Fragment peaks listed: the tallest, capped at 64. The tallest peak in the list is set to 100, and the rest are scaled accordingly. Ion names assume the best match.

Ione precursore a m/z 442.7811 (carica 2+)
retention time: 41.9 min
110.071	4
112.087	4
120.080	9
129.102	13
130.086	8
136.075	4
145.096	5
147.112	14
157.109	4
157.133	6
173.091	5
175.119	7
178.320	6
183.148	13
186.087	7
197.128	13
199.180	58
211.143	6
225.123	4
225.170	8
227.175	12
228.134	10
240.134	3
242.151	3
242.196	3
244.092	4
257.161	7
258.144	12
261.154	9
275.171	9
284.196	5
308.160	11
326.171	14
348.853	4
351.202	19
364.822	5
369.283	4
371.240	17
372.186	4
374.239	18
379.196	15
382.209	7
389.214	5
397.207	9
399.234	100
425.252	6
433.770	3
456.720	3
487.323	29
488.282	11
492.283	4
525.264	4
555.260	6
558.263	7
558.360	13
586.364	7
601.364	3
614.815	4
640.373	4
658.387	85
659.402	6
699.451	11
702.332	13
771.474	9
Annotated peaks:
| m/z | ion |
|---|---|
| 147.11 | y1 |
| 261.15 | y2 |
| 389.21 | y3 |
| 488.28 | y4 |
| 601.36 | y5 |
| 658.39 | y6 |
| 771.47 | y7 |
| 227.18 | b2 |
| 284.20 | b3 |
| 129.10 | y1-18 |
| 130.09 | y1-17 |
| 372.19 | y3-17 |
| 199.18 | a2 |
| 433.77 | precursor-18^2 |
Peptide candidates:
  LIGIVQNK	high, 99%
Elemental formula: C40H73N11O11 | Monoisotopic mass: 883.5491 Da | Mass error: -1.6 ppm | Matched intensity: 32% | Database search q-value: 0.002 | Protein: Large ribosomal subunit protein bL27m (FGENESH: predicted gene_1.686, A0A0K3C8M2) | Residues: 117-124 | Order not fixed by the main ion series: none

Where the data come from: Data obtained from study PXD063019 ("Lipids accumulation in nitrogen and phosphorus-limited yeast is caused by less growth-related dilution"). Species listed for the study: Yarrowia lipolytica and Rhodotorula toruloides. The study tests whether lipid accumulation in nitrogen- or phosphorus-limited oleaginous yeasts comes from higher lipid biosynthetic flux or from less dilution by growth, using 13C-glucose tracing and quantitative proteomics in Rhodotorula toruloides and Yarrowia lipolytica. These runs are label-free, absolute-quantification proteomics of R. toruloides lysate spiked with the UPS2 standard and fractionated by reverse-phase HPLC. Proteins were digested with trypsin. The experiment used HCD for fragmentation.